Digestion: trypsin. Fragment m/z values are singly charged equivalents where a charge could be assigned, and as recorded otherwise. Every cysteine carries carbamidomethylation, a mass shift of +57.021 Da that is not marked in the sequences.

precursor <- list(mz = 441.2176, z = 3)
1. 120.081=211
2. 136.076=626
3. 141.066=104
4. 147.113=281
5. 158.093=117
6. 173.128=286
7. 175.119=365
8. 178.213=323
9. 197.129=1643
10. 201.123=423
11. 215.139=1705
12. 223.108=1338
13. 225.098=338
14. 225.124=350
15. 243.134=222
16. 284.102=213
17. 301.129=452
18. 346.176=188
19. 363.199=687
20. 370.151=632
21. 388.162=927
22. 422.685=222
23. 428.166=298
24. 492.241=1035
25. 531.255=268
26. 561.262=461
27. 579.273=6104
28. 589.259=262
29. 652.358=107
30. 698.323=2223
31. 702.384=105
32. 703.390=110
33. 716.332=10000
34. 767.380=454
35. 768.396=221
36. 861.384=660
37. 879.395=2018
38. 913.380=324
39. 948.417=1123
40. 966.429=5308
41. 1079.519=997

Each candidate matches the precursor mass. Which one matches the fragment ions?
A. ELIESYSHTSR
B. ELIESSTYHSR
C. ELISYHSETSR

Answer: C

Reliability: firm, 99%
Explained peaks:
* 136.076 = imm Y
* 158.093 = y1-NH3
* 173.128 = internal IS-CO
* 175.119 = y1
* 201.123 = internal IS
* 215.139 = a2
* 225.098 = internal HS
* 225.124 = b2-H2O
* 243.134 = b2
* 301.129 = internal YH
* 346.176 = y3-NH3
* 363.199 = y3
* 370.151 = internal SYH-H2O
* 388.162 = internal SYH
* 492.241 = y4
* 531.255 = y9-H2O++
* 561.262 = y5-H2O
* 579.273 = y5
* 698.323 = y6-H2O
* 716.332 = y6
* 861.384 = y7-H2O
* 879.395 = y7
* 948.417 = y8-H2O
* 966.429 = y8
* 1079.519 = y9